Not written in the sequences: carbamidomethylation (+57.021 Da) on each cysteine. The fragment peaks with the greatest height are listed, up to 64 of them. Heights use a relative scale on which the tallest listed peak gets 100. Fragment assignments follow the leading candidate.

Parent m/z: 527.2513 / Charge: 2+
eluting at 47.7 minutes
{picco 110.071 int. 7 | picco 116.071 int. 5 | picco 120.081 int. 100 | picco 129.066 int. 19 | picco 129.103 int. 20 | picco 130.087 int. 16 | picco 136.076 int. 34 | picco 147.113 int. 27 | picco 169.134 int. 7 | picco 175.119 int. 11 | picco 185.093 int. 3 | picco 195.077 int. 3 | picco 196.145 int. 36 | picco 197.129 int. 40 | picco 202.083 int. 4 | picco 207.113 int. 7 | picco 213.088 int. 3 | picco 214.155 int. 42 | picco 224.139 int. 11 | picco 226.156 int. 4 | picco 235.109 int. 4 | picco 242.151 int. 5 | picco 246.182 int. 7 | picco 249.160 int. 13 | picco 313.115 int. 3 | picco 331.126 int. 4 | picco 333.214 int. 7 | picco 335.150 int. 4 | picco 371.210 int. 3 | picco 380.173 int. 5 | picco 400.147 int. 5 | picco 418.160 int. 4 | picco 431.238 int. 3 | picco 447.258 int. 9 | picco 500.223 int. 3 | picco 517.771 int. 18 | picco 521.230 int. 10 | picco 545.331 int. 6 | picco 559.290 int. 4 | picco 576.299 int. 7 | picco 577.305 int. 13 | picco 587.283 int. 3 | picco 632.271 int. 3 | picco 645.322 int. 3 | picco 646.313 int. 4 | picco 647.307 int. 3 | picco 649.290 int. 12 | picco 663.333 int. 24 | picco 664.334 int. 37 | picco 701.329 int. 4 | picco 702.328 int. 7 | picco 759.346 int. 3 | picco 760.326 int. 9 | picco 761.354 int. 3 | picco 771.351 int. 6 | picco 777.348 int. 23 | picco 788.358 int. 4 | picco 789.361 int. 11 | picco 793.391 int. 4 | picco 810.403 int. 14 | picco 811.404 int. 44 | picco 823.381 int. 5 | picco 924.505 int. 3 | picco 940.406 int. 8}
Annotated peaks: 175.12 (y1 +R) | 335.15 (y2 +C) | 521.23 (y3 +W) | 649.29 (y4 +Q) | 777.35 (y5 +Q) | 940.41 (y6 +Y) | 760.33 (y5-NH3) | 702.33 (b5-NH3) | 249.16 (a2) | 136.08 (Y immonium)
Leading candidate: LYQQWCR
Chance of being right: 0.99
Not ruled out: none close
Mods: only the fixed ones | Elemental formula: C47H68N14O12S | Intensity explained: 17% | Bonds covered: 6 of 6 | Neutral mass: 1052.488 Da | Order not fixed by the main ion series: none
Probable co-eluting peptide: QIFSENSVK, charge 2, m/z 526.28; its peaks: 147.11 (y1) | 242.15 (b2) | 246.18 (y2) | 333.21 (y3) | 447.26 (y4) | 576.30 (y5) | 663.33 (y6) | 810.40 (y7)

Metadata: This sample is of Bombyx mori origin. The sample: material: whole animal; time: pupa, day 3 post-pupation; stage: pupa. The proteins had been digested by trypsin. Run on Orbitrap Exploris 480, fragmented with HCD.